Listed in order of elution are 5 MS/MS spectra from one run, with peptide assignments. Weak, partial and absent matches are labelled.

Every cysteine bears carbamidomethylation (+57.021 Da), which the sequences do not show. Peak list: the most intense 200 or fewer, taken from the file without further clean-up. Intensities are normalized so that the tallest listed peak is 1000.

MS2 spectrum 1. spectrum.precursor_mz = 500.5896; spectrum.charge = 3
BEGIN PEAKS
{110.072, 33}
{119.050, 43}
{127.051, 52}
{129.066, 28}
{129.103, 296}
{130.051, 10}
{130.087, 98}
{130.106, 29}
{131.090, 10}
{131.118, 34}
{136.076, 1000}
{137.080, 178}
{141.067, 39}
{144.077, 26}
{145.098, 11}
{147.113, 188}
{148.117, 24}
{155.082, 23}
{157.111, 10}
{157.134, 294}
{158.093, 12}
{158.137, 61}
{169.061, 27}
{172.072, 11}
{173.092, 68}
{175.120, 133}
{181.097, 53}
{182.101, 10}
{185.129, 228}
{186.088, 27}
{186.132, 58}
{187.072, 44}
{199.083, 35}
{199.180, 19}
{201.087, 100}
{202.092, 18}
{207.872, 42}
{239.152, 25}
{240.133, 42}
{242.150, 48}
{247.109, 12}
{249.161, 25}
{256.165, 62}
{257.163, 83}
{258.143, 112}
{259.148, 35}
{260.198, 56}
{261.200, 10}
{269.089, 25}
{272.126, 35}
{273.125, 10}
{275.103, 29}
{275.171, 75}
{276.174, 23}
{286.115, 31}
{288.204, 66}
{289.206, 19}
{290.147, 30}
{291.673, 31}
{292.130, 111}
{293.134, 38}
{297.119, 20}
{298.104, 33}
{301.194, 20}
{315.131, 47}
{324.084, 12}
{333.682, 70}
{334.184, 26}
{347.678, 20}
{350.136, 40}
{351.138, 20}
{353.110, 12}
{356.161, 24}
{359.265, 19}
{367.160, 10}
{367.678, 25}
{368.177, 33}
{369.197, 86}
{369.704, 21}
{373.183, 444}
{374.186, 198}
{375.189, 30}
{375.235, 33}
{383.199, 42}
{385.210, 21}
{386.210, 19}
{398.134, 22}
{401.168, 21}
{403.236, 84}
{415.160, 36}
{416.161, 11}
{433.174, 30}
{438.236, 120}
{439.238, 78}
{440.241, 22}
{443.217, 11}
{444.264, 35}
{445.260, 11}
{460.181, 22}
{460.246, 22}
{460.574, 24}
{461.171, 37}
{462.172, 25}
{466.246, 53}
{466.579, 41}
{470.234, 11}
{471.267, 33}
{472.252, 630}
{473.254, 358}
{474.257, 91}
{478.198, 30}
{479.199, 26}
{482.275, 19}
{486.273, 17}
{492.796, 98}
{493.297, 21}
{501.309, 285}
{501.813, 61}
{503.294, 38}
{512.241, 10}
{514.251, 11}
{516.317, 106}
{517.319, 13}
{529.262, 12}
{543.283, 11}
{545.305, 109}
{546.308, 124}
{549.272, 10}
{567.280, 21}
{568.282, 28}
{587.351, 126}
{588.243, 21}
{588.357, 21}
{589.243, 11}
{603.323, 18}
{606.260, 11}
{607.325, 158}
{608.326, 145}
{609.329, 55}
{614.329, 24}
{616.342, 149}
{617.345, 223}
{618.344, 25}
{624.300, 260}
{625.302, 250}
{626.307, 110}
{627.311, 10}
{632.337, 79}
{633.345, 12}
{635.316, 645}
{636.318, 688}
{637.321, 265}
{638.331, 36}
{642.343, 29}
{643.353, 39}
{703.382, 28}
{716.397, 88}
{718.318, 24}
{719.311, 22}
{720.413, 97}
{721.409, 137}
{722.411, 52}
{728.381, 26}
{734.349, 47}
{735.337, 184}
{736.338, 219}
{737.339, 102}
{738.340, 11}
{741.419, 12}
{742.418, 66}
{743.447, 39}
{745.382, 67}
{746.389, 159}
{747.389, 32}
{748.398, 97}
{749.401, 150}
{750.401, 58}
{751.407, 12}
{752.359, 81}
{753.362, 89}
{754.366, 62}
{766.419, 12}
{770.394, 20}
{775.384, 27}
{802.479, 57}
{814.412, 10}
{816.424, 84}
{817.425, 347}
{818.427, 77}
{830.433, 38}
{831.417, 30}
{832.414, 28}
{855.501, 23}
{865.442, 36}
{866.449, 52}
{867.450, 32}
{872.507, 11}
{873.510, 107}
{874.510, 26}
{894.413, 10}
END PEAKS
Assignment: RTDVYLQGEYQK (firm, 99%)
PTMs: none
Molecular formula: C66H102N18O22
Cleavages seen: 9 of 11
Annotation:
ion	m/z
y1-H2O	129.103
y1-NH3	130.087
y1-H2O isotope	130.106
y1-NH3 isotope	131.090
imm. Y	136.076
imm. Y isotope	137.080
y1	147.113
y1 isotope	148.117
y2-H2O	257.163
y2-NH3	258.143
y2-NH3 isotope	259.148
y2	275.171
y2 isotope	276.174
int. QGE-H2O	297.119
int. QGE	315.131
int. GEY	350.136
int. GEY isotope	351.138
b3-NH3	356.161
y6-H2O 2+	367.678
b3	373.183
b3 isotope	374.186
b3 2nd isotope	375.189
y3	438.236
b4	472.252
b4 isotope	473.254
b4 2nd isotope	474.257
int. QGEY	478.198
y4-H2O	549.272
y4	567.280
a5	607.325
y5	624.300
b5	635.316
y6-H2O	734.349
y6-NH3	735.337
b6	748.398
y6	752.359
y7	865.442
Probably co-isolated: ALAEAGAEIR (2+), giving y1 175.120, b2 185.129, b3 256.165, y2 288.204, b4 385.210, y5 545.305, y6 616.342, y7 745.382, y8 816.424

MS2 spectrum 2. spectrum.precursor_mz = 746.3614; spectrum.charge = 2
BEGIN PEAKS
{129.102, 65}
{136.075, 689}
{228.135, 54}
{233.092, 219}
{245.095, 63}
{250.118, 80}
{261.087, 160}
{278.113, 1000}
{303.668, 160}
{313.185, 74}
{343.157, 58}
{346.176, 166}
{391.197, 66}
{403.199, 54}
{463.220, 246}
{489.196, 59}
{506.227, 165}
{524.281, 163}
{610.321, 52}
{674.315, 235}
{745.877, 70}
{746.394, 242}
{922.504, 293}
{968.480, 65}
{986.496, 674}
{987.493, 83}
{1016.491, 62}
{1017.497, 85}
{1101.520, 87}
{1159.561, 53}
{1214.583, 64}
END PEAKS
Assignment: YNLDPSKPNPM[Oxidation]TV (good, 90%)
PTMs: oxidation on M11
Molecular formula: C65H102N16O22S
Cleavages seen: 5 of 12
Annotation:
ion	m/z
imm. Y	136.075
int. NL	228.135
int. PM[Oxidation]	245.095
a2	250.118
b2-NH3	261.087
b2	278.113
int. PSK	313.185
b3	391.197
y4	463.220
b4-NH3	489.196
b4	506.227
int. PSKPN	524.281
y6-CH4SO	610.321
y6	674.315
y9-H2O	968.480
y9	986.496
y9 isotope	987.493
y10	1101.520

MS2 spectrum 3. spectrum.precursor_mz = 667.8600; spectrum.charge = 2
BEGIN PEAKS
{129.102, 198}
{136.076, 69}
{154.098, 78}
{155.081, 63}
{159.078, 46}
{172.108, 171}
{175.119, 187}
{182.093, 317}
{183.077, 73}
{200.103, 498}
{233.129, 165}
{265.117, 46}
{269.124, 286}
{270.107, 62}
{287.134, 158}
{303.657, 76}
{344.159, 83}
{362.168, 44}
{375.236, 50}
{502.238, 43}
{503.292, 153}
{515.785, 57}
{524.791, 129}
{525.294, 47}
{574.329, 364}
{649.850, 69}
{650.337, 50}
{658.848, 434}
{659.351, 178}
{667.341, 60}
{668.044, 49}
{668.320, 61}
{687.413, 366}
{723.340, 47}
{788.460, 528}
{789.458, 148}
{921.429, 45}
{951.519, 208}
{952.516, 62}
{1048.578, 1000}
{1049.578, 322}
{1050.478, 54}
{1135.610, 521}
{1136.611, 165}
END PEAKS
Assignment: QASPYTLAQTVR (firm, 99%)
PTMs: none
Molecular formula: C58H95N17O19
Cleavages seen: 9 of 11
Annotation:
ion	m/z
imm. Y	136.076
int. AS	159.078
a2	172.108
y1	175.119
b2-H2O	182.093
b2-NH3	183.077
b2	200.103
int. YT	265.117
b3-H2O	269.124
b3-NH3	270.107
b3	287.134
int. PYT-H2O	344.159
int. PYT	362.168
y3	375.236
y4	503.292
y9-H2O 2+	515.785
y9 2+	524.791
y9 2+ isotope	525.294
y5	574.329
p-H2O 2+	658.848
p-H2O 2+ isotope	659.351
y6	687.413
y7	788.460
y7 isotope	789.458
y8	951.519
y8 isotope	952.516
y9	1048.578
y9 isotope	1049.578
y10	1135.610
y10 isotope	1136.611

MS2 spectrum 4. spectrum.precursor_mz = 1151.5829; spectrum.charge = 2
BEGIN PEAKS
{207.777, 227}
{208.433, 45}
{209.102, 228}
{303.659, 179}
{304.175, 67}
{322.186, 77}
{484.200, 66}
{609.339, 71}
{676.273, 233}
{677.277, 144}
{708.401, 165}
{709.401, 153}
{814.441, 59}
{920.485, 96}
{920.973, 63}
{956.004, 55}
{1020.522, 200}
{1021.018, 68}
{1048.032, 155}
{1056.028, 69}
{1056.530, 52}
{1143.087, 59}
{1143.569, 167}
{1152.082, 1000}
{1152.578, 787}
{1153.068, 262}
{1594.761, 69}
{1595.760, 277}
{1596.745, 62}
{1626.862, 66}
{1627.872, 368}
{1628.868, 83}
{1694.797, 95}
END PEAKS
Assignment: HAISTVVPARPVNFHPDAEASS (tentative, 60%)
Annotation:
ion	m/z
b2	209.102
b3-H2O	304.175
b3	322.186
int. PDAEA	484.200
b6	609.339
y7	676.273
y7 isotope	677.277
b7	708.401
b7 isotope	709.401
y15	1594.761
b15	1626.862

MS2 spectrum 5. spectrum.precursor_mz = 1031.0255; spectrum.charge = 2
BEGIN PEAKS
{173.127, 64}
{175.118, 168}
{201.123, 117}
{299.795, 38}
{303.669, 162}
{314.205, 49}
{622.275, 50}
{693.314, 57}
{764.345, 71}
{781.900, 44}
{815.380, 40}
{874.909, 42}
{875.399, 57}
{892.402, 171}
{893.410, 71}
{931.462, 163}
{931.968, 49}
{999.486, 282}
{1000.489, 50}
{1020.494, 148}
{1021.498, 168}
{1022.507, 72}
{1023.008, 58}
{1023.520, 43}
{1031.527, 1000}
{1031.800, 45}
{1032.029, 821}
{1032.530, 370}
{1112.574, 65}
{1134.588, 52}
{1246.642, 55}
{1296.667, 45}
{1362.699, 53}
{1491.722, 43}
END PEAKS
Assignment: TVLADAEDLLKQAASSTGDR (good, 90%)
PTMs: none
Molecular formula: C85H145N25O34
Cleavages seen: 9 of 19
Annotation:
ion	m/z
a2	173.127
y1	175.118
b2	201.123
b3	314.205
y6	622.275
y7	693.314
y8	764.345
b8	815.380
y9-NH3	875.399
y9	892.402
y9 isotope	893.410
y10	1020.494
y10 isotope	1021.498
y10 2nd isotope	1022.507
y10 3rd isotope	1023.520
y12	1246.642

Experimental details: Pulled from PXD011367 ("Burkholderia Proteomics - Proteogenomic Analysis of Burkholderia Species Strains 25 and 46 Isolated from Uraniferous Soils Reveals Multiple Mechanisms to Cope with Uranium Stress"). The sample comes from Burkholderia sp. H5.7(2011). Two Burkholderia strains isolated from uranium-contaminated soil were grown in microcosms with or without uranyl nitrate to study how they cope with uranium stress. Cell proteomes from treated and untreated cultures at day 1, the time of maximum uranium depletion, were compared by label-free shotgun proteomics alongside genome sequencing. Conditions of this sample: strain: SRS-46; genome: SAMN08567954; material: cells; treatment: untreated (no uranium); dose: 0 µM uranium; time: 1 day; medium: 4 M medium with 0.04% yeast extract. Protein cleavage by trypsin. These spectra were measured on Q Exactive.